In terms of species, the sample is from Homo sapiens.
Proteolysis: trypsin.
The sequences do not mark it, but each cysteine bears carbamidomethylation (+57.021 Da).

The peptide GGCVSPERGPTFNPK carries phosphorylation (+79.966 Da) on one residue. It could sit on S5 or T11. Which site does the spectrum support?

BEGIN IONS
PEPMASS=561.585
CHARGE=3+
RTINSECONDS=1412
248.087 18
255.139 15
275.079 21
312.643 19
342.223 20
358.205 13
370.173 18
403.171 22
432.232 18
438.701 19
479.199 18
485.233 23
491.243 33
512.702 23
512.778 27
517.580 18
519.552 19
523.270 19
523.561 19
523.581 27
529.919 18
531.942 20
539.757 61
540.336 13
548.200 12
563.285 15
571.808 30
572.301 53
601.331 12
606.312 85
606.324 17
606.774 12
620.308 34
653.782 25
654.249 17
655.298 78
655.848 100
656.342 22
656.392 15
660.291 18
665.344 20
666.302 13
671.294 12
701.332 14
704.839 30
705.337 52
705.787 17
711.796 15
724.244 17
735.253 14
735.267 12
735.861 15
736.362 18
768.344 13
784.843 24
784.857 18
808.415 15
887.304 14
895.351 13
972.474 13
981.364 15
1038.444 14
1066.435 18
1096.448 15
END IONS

y9^2 at 523.270, y10^2 at 571.808 and y5 at 606.324 can be explained by S5 but not by T11. S5 carries the modification: GGCVS(+79.97)PERGPTFNPK.

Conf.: confident
Peaks accounted for:
mz,ion
358.205,y3
606.324,y5
523.270,y9^2
571.808,y10^2
655.298,y11^2
704.839,y12^2
784.843,y13^2
275.079,b3
563.285,y10-NH3^2
606.312,y11-H3PO4^2
655.848,y12-H3PO4^2
735.861,y13-H3PO4^2
654.249,b12-H2O^2
671.294,b13-H3PO4^2
736.362,y13-H3PO4^2 iso1